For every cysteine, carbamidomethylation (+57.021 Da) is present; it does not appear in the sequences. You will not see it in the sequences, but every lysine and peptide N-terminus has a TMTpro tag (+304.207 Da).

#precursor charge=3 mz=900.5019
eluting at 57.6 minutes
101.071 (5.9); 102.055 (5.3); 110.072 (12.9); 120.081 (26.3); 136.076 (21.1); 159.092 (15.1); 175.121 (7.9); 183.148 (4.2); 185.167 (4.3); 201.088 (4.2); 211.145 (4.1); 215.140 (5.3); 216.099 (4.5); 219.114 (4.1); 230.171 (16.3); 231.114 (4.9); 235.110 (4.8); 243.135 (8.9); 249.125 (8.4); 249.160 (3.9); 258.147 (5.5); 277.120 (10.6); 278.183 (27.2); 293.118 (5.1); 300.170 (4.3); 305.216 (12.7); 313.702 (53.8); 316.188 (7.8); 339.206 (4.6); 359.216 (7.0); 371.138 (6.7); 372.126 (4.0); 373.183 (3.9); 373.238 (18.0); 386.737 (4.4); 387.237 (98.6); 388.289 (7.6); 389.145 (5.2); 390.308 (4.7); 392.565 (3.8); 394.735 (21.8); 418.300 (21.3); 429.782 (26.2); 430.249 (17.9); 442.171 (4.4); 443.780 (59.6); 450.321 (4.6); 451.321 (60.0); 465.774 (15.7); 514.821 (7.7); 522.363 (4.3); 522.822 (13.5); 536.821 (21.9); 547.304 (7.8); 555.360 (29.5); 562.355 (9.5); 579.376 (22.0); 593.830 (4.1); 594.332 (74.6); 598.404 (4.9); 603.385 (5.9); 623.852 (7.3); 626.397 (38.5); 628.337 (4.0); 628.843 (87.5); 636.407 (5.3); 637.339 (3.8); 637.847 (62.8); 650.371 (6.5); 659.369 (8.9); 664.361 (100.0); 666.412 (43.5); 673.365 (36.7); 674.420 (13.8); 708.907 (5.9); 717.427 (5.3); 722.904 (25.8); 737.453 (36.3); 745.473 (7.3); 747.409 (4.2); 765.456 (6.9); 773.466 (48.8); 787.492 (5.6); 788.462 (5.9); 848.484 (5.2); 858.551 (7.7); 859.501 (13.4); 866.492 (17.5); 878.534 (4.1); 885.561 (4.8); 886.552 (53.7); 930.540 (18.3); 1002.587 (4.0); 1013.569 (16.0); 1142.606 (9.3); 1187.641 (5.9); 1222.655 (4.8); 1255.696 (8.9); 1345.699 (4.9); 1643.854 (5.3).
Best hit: LHAFIWDSAVLEFEASQK
Confidence in the match: confident
PTMs: only the fixed ones
Chemical formula: C114[13C]14H193N25[15N]4O34
Monoisotopic mass: 2698.4616 Da
Mass error: +8.3 ppm
Explained intensity: 75%
Backbone bonds with an ion: 17 of 17
Organism: Mus musculus
Measured neutral mass: 2698.484 Da
Marked peaks:
imm Q: 101.071
imm E: 102.055
imm H: 110.072
imm F: 120.081
imm W: 159.092
EA internal: 201.088
LE-CO internal: 215.140
SQ internal: 216.099
AF internal: 219.114
LE internal: 243.135
EF-CO internal: 249.125
SAV internal: 258.147
EF internal: 277.120
b2++: 278.183
IW internal: 300.170
whole tag: 305.216
b3++: 313.702
WDS-H2O internal: 371.138
b4++: 387.237
WDS internal: 389.145
a1: 390.308
b1: 418.300
b5++: 443.780
y1: 451.321
b6++: 536.821
b2: 555.360
y2-NH3: 562.355
y2: 579.376
b7++: 594.332
a3: 598.404
b3: 626.397
b8-H2O++: 628.843
b8++: 637.847
b9-H2O++: 664.361
y3: 666.412
b9++: 673.365
b10++: 722.904
y4: 737.453
a4: 745.473
b4: 773.466
y5-H2O: 848.484
a5: 858.551
y5: 866.492
b5: 886.552
y6: 1013.569
y7: 1142.606
y8: 1255.696
Probable second peptide in the scan: VNAQAAAYEYMAAYIENAK, 3+, precursor 900.47. Ions: y2 522.363, y3 636.407, b4 717.427, b5 788.462, b6 859.501, y5 878.534, b7 930.540

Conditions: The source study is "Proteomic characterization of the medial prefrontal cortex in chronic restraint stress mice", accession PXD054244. Species: Mus musculus. Recorded for this sample: material: medial prefrontal cortex. enzyme=trypsin. The data come from Orbitrap Fusion Lumos.